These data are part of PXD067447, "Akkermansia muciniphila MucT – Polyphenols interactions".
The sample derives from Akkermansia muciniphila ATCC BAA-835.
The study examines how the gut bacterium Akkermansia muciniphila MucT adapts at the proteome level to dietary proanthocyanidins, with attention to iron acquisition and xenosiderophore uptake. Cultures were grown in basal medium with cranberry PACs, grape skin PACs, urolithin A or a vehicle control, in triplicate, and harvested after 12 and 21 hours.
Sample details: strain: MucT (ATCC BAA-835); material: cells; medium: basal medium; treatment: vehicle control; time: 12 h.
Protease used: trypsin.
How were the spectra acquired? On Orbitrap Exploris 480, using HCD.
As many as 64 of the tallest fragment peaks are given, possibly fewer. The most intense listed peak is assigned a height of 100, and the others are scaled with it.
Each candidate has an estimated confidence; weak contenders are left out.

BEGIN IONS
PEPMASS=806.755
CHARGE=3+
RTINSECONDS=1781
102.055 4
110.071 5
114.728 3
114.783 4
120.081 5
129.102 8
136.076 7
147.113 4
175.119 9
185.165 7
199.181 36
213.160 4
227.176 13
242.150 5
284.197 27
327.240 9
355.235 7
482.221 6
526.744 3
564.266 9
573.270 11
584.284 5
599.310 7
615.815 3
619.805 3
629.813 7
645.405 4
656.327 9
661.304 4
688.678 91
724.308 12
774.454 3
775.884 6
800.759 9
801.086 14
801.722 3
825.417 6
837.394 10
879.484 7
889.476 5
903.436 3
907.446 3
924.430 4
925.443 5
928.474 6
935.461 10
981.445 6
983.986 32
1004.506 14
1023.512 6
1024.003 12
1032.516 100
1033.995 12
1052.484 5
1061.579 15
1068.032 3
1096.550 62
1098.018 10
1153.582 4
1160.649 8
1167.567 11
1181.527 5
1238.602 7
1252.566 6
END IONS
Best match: LIGAPPGYVGYEEGGQLSEAVRR
Conf.: 90%
PTMs: none
Chemical formula: C107H168N30O34
Calculated mass: 2417.2339 Da
Matched intensity: 48%
Bonds covered: 8 of 22
Observed mass: 2417.243 Da
Residues whose order the peaks leave open: G7-Y8, G10-R22
What each peak is: 102.055 -> E immonium, 136.076 -> Y immonium, 175.119 -> y1, 199.181 -> a2, 227.176 -> b2, 242.150 -> int(QL), 284.197 -> b3, 327.240 -> a4, 355.235 -> b4, 775.884 -> y14^2, 825.417 -> y15^2, 935.461 -> y17^2, 983.986 -> y18^2, 1023.512 -> y19-H2O^2, 1024.003 -> y19-NH3^2, 1032.516 -> y19^2, 1068.032 -> y20^2, 1096.550 -> y21^2